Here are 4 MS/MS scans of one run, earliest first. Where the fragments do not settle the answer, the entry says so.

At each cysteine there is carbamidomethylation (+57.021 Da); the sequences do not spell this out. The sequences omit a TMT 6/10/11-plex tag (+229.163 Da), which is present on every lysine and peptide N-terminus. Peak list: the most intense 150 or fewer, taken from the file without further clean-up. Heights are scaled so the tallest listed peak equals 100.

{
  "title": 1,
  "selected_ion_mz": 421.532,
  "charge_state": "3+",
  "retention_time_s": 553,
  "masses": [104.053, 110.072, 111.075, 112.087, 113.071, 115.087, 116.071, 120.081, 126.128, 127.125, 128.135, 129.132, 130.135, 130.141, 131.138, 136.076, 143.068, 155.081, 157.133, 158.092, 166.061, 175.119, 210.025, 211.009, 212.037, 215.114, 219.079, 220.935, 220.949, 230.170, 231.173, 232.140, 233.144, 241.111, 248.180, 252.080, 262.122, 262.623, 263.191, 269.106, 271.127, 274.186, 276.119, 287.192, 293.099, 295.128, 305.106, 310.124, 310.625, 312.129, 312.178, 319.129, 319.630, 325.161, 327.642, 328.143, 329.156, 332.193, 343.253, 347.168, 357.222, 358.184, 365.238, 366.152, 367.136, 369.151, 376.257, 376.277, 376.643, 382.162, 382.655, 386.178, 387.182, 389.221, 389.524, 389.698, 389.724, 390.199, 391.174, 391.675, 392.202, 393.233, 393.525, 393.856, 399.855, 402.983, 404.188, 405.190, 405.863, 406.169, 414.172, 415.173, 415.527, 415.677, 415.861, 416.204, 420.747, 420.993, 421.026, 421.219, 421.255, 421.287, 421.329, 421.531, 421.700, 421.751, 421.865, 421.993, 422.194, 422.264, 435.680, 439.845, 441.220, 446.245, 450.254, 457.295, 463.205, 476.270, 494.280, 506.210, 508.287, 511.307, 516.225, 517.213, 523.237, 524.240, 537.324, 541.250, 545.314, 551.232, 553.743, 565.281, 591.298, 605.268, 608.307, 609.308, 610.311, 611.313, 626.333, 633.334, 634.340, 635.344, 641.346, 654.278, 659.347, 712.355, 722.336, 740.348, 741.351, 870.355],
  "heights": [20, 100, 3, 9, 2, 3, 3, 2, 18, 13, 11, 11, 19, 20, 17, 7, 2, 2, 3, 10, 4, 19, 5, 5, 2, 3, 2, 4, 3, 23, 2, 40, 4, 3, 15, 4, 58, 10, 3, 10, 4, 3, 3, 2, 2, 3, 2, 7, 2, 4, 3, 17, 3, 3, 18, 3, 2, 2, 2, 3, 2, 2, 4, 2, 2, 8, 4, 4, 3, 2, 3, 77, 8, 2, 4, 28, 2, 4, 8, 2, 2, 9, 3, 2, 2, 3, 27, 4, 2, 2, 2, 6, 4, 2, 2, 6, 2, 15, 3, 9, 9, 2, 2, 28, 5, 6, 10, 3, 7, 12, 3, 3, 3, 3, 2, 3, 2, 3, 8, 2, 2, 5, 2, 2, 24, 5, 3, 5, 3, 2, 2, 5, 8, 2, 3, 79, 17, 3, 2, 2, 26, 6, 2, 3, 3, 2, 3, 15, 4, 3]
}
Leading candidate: not identified
Observed mass: 1261.574 Da

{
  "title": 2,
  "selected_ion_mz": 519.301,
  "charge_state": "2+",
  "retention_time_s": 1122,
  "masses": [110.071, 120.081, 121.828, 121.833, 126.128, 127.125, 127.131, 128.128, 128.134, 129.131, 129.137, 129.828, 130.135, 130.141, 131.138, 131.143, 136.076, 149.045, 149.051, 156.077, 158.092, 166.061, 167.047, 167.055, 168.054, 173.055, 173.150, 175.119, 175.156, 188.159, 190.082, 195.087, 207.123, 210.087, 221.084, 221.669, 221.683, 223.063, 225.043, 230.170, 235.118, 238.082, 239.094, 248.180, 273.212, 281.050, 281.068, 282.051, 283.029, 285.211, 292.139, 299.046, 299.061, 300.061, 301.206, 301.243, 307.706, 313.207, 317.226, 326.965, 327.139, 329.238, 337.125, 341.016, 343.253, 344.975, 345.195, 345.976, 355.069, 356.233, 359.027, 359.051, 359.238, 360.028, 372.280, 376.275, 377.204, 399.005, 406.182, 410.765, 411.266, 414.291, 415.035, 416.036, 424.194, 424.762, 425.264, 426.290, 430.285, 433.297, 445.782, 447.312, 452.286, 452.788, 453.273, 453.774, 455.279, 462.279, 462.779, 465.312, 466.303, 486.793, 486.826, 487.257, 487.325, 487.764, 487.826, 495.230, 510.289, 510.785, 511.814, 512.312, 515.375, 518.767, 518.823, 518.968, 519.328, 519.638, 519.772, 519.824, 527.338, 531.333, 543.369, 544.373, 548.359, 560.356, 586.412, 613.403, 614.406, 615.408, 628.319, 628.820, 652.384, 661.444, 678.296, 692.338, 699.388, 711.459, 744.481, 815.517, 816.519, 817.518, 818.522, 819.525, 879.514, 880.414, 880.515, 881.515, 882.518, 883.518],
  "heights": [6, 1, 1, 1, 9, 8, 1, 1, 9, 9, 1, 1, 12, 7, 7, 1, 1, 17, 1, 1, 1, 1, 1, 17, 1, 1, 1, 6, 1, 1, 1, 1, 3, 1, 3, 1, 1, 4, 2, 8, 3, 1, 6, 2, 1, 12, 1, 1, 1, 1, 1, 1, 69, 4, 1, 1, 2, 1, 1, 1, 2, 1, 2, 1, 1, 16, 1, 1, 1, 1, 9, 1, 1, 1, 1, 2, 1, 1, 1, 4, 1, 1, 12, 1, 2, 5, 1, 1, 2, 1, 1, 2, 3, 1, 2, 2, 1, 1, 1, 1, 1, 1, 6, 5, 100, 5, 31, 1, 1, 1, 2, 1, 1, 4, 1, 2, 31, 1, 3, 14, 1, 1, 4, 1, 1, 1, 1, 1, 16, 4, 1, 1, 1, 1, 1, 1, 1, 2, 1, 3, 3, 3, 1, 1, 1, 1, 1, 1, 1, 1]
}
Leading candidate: VTIAPHGN
Probability correct: 0.90
Cleavages seen: 7 of 7
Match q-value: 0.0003
Observed mass: 1036.587 Da
Peptide ends: one end was not made by the enzyme
Residues the ladder does not order: none
Interpreted peaks: 110.071 (Imm-H), 126.128 (reporter ion), 127.125 (reporter ion), 127.131 (reporter ion), 128.128 (reporter ion), 128.134 (reporter ion), 129.131 (reporter ion), 129.137 (reporter ion), 130.135 (reporter ion), 130.141 (reporter ion), 131.138 (reporter ion), 131.143 (reporter ion), 173.055 (y2-17), 190.082 (y2), 230.170 (tag ion), 301.243 (a1), 327.139 (y3), 329.238 (b1), 406.182 (y4-18), 424.194 (y4), 424.762 (b6(2+)), 425.264 (b6(2+) 13C), 430.285 (b2), 453.273 (b7(2+)), 453.774 (b7(2+) 13C), 495.230 (y5), 510.289 (prec-18(2+)), 510.785 (prec-17(2+)), 515.375 (a3), 543.369 (b3), 544.373 (b3 13C), 586.412 (a4), 614.406 (b4), 615.408 (b4 13C), 692.338 (y7-17), 711.459 (b5)

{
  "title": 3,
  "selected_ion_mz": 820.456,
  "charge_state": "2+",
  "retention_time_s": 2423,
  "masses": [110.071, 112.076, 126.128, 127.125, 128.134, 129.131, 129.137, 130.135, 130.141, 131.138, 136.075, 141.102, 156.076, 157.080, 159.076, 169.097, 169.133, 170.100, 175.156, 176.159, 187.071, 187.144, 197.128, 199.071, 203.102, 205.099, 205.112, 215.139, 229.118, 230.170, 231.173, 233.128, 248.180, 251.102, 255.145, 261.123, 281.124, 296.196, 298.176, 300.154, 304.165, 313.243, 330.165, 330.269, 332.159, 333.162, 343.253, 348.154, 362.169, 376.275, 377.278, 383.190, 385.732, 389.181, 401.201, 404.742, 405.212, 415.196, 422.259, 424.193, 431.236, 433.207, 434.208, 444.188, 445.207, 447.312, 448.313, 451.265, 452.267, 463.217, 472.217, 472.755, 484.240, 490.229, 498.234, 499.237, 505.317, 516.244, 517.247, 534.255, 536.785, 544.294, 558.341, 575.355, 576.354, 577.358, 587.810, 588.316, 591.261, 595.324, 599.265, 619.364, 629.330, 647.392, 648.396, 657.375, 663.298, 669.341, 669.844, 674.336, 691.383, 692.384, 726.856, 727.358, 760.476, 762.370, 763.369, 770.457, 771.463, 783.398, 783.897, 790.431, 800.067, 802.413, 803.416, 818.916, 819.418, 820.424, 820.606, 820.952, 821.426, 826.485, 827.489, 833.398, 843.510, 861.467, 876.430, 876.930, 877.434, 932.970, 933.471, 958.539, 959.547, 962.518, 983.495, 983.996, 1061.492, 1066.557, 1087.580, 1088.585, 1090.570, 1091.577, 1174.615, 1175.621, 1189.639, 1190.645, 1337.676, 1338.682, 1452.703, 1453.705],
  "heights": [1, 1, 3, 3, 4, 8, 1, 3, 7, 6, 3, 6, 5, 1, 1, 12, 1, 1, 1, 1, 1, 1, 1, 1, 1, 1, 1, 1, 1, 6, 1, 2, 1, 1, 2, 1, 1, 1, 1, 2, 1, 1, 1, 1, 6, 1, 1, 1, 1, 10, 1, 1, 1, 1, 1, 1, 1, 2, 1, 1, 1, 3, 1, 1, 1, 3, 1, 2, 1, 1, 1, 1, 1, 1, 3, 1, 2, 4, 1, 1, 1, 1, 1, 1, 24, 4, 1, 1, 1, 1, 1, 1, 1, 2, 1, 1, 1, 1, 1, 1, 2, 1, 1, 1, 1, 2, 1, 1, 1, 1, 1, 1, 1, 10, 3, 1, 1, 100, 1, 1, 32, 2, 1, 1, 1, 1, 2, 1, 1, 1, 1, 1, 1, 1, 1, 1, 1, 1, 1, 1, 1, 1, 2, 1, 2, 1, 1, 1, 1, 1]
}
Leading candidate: LFEGNATQVPVVH
Probability correct: 0.90
Cleavages seen: 9 of 12
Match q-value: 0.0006
Observed mass: 1638.897 Da
Peptide ends: one end was not made by the enzyme
Residues the ladder does not order: F2-E3, G4-N5, P10-V11
Interpreted peaks: 110.071 (Imm-H), 126.128 (reporter ion), 127.125 (reporter ion), 128.134 (reporter ion), 129.131 (reporter ion), 129.137 (reporter ion), 130.135 (reporter ion), 130.141 (reporter ion), 131.138 (reporter ion), 156.076 (y1), 157.080 (y1 13C), 230.170 (tag ion), 231.173 (tag ion 13C), 255.145 (y2), 343.253 (b1), 451.265 (y4), 452.267 (y4 13C), 619.364 (b3), 790.431 (b5), 861.467 (b6), 962.518 (b7), 1090.570 (b8), 1091.577 (b8 13C), 1189.639 (b9), 1190.645 (b9 13C)

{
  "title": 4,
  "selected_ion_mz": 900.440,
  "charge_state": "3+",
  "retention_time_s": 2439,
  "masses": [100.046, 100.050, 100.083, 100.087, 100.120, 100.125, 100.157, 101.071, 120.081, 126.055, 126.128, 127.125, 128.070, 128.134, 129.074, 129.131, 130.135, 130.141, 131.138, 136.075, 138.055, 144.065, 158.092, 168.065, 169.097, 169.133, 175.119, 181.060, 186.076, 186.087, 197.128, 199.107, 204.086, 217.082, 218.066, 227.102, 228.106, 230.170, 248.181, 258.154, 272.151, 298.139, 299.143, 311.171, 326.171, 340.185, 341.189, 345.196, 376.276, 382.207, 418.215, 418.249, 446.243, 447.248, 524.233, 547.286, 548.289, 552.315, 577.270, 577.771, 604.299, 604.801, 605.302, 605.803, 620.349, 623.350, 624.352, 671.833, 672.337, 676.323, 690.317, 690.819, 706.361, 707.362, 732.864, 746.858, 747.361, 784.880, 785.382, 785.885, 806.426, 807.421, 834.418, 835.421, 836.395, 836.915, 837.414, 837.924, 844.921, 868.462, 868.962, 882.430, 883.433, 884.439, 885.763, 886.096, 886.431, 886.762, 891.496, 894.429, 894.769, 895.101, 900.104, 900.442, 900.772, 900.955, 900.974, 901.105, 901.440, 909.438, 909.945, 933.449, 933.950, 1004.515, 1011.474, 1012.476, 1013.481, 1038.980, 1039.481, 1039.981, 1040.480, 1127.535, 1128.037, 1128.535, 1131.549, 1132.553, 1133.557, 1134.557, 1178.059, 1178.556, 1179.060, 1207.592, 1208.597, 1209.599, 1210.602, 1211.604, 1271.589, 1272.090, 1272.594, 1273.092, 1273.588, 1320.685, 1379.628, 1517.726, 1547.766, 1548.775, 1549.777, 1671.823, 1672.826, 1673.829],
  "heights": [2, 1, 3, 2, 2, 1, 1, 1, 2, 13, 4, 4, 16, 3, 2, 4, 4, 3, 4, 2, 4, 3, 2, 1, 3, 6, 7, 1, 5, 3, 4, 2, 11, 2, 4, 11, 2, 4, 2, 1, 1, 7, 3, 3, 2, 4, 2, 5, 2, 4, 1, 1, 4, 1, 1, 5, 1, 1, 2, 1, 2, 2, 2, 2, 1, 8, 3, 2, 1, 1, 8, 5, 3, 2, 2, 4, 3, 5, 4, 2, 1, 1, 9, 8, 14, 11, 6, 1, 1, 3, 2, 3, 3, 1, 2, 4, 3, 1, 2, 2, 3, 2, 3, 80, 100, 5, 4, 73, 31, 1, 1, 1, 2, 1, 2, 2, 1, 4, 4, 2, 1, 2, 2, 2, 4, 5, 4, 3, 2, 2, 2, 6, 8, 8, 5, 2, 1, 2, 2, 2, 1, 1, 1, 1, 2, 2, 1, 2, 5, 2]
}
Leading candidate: DTPYQPAEPEIPVEGSDAYTLR with a sodium ion in place of a proton (+21.982 Da) (unlocalised)
Probability correct: 0.90
From protein: Anti-sigma factor antagonist (DQK91_01425, A0A6P1ZM65)
Species: Oceanidesulfovibrio marinus
Observed mass: 2698.298 Da
Interpreted peaks: 101.071 (Imm-Q), 126.128 (reporter ion), 127.125 (reporter ion), 128.134 (reporter ion), 129.131 (reporter ion), 130.135 (reporter ion), 130.141 (reporter ion), 131.138 (reporter ion), 136.075 (Imm-Y), 158.092 (y1-17), 175.119 (y1), 230.170 (tag ion), 298.139 (internal PAE), 299.143 (internal PAE 13C), 326.171 (internal PVE), 345.196 (b1), 418.249 (a2), 446.243 (b2), 447.248 (b2 13C), 552.315 (y4), 604.299 (y11(2+)), 604.801 (y11(2+) 13C), 605.302 (y11(2+) 13C2), 605.803 (y11(2+) 13C3), 623.350 (y5), 624.352 (y5 13C), 706.361 (b4), 707.362 (b4 13C), 784.880 (y14(2+)), 785.382 (y14(2+) 13C), 785.885 (y14(2+) 13C2), 806.426 (a5), 834.418 (b5), 835.421 (b5 13C), 882.430 (y8), 883.433 (y8 13C), 884.439 (y8 13C2), 894.429 (prec-18(3+)), 894.769 (prec-17(3+)), 895.101 (prec-17(3+) 13C), 900.442 (prec(3+)), 900.772 (prec(3+) 13C), 901.105 (prec(3+) 13C2), 901.440 (prec(3+) 13C3), 933.449 (y17(2+)), 933.950 (y17(2+) 13C), 1011.474 (y9), 1012.476 (y9 13C), 1013.481 (y9 13C2), 1127.535 (y20(2+)), 1128.037 (y20(2+) 13C), 1128.535 (y20(2+) 13C2), 1131.549 (b8), 1132.553 (b8 13C), 1133.557 (b8 13C2), 1134.557 (b8 13C3), 1178.059 (y21(2+)), 1178.556 (y21(2+) 13C), 1179.060 (y21(2+) 13C2), 1207.592 (y11), 1208.597 (y11 13C), 1209.599 (y11 13C2), 1210.602 (y11 13C3), 1320.685 (y12), 1379.628 (b10)

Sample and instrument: Biological source: Oceanidesulfovibrio marinus. The sample: run type: fraction series; strain: CS1; material: cells. Peptides were generated by digestion with trypsin. Mass spectrometer: Q Exactive Plus. Fragmentation method: HCD.